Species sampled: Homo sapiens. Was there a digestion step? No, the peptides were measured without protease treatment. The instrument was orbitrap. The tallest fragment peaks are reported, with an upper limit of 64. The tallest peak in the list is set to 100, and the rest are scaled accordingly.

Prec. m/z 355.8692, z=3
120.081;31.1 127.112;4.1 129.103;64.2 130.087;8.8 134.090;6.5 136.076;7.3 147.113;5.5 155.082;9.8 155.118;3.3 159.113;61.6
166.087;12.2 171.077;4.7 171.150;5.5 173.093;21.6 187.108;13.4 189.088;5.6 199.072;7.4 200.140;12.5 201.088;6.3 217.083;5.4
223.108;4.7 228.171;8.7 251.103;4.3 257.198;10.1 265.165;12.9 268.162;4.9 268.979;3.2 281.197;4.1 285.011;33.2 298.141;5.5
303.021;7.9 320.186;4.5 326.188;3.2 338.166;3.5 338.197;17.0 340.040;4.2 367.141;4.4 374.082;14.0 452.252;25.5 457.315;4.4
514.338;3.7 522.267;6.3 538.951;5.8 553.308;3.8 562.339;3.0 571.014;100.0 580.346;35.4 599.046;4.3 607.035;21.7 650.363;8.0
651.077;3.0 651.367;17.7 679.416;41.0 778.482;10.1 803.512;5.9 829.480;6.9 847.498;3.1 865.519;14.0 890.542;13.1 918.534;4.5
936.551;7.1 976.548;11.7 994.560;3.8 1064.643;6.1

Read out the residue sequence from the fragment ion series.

The precursor m/z of 355.8692 at charge 3+ translates to a neutral mass of 1064.586 Da.

For the y series, read from the C-terminus and start from water plus a proton (19.018):
y1 166.087: +147.069 = F
y2 223.108: +57.021 = G
y4 452.252: +229.144 = tentatively K + T, order unknown
y5 580.346: +128.094 = K
y6 679.416: +99.070 = V
y7 778.482: +99.066 = V
y8 865.519: +87.037 = S
y9 994.560: +129.041 = E
Gap from the last y ion to MH+: 71.03 = A

Sequence with mass gaps: AESVVK<229.144>GF.

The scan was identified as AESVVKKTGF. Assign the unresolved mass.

- KT: calculated 229.143, observed 229.144
Total: 1064.587 Da calculated, 1064.586 Da from the precursor.

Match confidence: very strong
Annotation: y6 679.416, y5 580.346, imm F 120.081, y4 452.252, a2 173.093, y8 865.519, y1 166.087, y9-H2O 976.548, y7 778.482, b2 201.088, y2 223.108, int. VKKT 457.315, y9 994.560, y8-H2O 847.498, y5-H2O 562.339